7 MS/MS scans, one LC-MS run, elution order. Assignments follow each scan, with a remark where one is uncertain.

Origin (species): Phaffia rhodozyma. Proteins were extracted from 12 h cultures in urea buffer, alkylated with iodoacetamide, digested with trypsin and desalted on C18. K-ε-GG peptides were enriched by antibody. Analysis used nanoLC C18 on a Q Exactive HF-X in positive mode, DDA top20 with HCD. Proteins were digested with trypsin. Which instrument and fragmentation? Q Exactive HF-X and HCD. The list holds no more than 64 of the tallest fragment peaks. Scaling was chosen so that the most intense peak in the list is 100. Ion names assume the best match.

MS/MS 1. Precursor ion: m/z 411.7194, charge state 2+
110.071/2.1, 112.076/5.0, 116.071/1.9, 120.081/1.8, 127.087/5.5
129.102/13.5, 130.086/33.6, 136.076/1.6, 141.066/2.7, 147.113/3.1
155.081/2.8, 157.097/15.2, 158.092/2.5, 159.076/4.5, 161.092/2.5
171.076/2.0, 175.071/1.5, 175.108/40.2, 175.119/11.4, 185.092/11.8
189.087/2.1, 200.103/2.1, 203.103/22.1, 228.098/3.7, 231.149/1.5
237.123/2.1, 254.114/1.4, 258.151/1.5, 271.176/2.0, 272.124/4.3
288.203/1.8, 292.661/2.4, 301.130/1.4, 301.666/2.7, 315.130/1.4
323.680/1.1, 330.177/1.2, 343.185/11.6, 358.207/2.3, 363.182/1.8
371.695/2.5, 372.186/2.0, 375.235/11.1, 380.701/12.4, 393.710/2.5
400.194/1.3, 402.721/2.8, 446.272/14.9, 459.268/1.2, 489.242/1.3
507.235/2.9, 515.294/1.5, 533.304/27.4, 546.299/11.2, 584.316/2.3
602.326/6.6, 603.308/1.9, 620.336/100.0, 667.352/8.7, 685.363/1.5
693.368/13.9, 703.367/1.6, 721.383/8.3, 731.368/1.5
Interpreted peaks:
mz,ion
175.119,y1
288.203,y2
375.235,y3
446.272,y4
533.304,y5
620.336,y6
721.383,y7
203.103,b2
158.092,y1-NH3
271.176,y2-NH3
358.207,y3-NH3
515.294,y5-H2O
258.151,y5-H2O++
602.326,y6-H2O
603.308,y6-NH3
301.666,y6-H2O++
703.367,y7-H2O
185.092,b2-H2O
272.124,b3-H2O
175.108,a2
141.066,internal SA-H2O
159.076,internal SA
161.092,internal TS-CO
171.076,internal TS-H2O
175.071,internal SS
189.087,internal TS
Match: TTSSASLR
Conf.: 99%
Chemical formula: C32H59N11O14
Theoretical neutral mass: 821.4243 Da
Precursor neutral mass: 821.424 Da
Residues the ladder does not order: none

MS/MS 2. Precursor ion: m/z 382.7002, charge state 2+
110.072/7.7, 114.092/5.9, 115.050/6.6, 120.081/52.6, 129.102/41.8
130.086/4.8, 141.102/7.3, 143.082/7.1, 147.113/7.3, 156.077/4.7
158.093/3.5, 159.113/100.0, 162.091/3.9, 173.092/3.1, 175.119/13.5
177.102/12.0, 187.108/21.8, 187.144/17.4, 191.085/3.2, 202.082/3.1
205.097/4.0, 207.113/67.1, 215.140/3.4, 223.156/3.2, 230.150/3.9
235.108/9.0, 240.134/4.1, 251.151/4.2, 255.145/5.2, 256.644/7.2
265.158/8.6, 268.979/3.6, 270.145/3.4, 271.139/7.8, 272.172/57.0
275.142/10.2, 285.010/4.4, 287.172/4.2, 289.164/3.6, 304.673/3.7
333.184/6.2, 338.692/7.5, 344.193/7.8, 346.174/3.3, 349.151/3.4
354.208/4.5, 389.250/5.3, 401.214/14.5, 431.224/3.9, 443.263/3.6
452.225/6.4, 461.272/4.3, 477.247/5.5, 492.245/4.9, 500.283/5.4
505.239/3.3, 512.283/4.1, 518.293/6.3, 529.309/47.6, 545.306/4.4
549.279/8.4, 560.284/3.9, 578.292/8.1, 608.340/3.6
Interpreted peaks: -
Match: no reliable match
Precursor neutral mass: 763.386 Da

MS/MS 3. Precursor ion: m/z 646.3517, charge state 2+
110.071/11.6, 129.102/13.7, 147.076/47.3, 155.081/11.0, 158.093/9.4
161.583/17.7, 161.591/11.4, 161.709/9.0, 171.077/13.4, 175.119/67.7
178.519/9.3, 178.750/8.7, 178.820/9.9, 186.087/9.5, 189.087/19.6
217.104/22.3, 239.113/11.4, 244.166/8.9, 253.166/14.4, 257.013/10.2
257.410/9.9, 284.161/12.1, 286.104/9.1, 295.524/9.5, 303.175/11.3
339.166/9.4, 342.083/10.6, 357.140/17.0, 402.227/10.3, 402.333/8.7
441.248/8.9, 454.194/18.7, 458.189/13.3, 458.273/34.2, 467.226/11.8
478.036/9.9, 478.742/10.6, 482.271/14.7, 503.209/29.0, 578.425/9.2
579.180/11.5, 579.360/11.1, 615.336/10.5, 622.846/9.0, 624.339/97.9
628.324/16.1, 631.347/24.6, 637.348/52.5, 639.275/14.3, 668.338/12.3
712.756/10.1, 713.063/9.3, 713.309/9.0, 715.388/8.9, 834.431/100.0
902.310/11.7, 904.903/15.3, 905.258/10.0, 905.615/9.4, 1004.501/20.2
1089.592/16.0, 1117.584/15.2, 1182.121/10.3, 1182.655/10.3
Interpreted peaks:
mz,ion
175.119,y1
834.431,y8
189.087,b2
458.273,b4
1004.501,b10
1117.584,b11
158.093,y1-NH3
171.077,b2-H2O
284.161,b3-H2O
441.248,b4-NH3
1089.592,a11
637.348,p-H2O++
Match: TSLRPTSSSSIR
Conf.: 70%
Precursor neutral mass: 1290.689 Da

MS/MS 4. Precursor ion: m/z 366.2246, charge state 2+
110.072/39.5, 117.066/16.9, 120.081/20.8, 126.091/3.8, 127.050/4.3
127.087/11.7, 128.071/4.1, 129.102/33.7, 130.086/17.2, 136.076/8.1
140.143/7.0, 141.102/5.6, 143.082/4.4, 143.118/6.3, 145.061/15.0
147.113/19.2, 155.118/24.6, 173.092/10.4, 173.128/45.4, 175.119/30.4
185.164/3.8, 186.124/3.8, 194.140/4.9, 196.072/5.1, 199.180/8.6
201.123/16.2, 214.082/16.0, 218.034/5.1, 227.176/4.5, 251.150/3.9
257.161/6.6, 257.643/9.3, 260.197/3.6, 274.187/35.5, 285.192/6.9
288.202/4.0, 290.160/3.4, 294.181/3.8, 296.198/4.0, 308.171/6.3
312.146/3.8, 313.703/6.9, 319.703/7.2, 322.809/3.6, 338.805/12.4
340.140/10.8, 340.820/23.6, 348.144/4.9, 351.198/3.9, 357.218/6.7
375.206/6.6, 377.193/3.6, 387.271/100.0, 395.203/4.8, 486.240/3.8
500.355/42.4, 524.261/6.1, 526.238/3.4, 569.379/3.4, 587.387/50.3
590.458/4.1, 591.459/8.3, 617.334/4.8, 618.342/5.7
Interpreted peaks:
mz,ion
175.119,y1
274.187,y2
387.271,y3
500.355,y4
587.387,y5
145.061,b2
257.161,y2-NH3
569.379,y5-H2O
285.192,y5-H2O++
127.050,b2-H2O
214.082,b3-H2O
117.066,a2
357.218,p-H2O++
173.128,internal SL-CO
199.180,internal LL-CO
201.123,internal SL
227.176,internal LL
Match: GSSLLVR
Conf.: 90%
Chemical formula: C31H58N10O10
Theoretical neutral mass: 730.4337 Da
Precursor neutral mass: 730.435 Da
Residues the ladder does not order: G1-S2

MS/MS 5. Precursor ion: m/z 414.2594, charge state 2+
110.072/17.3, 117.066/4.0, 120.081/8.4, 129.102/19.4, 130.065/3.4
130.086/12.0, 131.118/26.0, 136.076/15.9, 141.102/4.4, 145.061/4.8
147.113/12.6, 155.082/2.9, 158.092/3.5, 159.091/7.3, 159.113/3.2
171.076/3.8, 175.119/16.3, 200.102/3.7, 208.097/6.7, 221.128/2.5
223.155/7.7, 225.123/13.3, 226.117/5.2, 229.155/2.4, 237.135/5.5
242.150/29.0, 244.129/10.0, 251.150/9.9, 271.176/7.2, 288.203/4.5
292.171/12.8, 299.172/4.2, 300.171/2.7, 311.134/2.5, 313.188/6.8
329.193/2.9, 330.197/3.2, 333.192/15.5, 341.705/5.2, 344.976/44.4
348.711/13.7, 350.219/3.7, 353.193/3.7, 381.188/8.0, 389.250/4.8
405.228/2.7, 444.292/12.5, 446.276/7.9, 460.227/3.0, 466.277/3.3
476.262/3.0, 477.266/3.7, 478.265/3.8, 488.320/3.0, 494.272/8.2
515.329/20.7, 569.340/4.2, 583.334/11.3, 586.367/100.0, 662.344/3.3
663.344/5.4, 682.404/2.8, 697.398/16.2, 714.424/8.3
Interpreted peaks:
mz,ion
175.119,y1
288.203,y2
444.292,y4
515.329,y5
586.367,y6
714.424,y7
242.150,b2
313.188,b3
158.092,y1-NH3
271.176,y2-NH3
569.340,y6-NH3
697.398,y7-NH3
225.123,b2-NH3
200.102,internal AAG
299.172,internal AAGV
Match: LQAAGVIR
Conf.: 98%
Chemical formula: C36H66N12O10
Theoretical neutral mass: 826.5025 Da
Precursor neutral mass: 826.504 Da
Residues the ladder does not order: G5-V6

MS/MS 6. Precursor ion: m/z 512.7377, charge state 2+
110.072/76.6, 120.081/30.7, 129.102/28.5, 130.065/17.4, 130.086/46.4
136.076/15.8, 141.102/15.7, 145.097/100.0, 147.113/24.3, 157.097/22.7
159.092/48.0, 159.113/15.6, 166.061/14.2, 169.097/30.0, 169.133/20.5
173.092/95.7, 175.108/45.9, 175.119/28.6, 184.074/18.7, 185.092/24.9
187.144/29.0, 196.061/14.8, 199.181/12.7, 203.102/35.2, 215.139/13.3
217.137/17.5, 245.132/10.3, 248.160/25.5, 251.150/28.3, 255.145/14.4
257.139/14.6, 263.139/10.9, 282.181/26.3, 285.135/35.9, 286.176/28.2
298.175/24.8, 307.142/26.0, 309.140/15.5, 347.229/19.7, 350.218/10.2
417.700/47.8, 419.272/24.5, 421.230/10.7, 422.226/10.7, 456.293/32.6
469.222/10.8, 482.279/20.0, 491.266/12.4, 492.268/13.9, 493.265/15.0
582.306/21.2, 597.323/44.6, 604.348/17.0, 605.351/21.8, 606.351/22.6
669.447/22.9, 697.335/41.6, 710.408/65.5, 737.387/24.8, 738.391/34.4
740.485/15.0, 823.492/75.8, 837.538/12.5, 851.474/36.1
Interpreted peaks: -
Match: unassigned
Precursor neutral mass: 1023.461 Da

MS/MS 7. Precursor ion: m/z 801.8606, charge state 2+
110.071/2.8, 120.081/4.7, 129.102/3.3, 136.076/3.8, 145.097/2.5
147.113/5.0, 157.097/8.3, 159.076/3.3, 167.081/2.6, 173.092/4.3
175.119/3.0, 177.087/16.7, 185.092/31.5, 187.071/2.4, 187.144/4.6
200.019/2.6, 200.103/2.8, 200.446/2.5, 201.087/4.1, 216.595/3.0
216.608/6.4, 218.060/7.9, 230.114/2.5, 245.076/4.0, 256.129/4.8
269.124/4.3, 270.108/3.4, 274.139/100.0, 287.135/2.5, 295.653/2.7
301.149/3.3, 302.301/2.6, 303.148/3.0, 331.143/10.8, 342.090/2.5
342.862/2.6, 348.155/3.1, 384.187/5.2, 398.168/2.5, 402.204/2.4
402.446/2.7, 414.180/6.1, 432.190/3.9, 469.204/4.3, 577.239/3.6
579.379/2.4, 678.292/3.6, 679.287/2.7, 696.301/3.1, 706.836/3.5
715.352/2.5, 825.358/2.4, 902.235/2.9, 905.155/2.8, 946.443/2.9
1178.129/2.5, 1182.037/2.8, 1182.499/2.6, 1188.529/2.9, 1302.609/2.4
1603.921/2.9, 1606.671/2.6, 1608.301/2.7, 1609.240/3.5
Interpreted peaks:
mz,ion
177.087,y2
274.139,y3
218.060,b2
331.143,b3
432.190,b4
696.301,b6
159.076,y2-H2O
256.129,y3-H2O
384.187,y4-H2O
414.180,b4-H2O
577.239,b5-H2O
678.292,b6-H2O
825.358,b7-H2O
303.148,a3
157.097,internal PS-CO
167.081,internal PS-H2O
173.092,internal AE-CO
185.092,internal PS
187.071,internal EG
201.087,internal AE
230.114,internal TQ
269.124,internal GTQ-H2O
287.135,internal GTQ
348.155,internal FAE
120.081,imm. F
136.076,imm. Y
Match: C(cam)GLTYTFAEGTQPSA
Conf.: 98%
Chemical formula: C69H103N17O25S
Theoretical neutral mass: 1601.7032 Da
Precursor neutral mass: 1601.707 Da
Residues the ladder does not order: C1-G2, Y5-T6, F7-Q12, S14-A15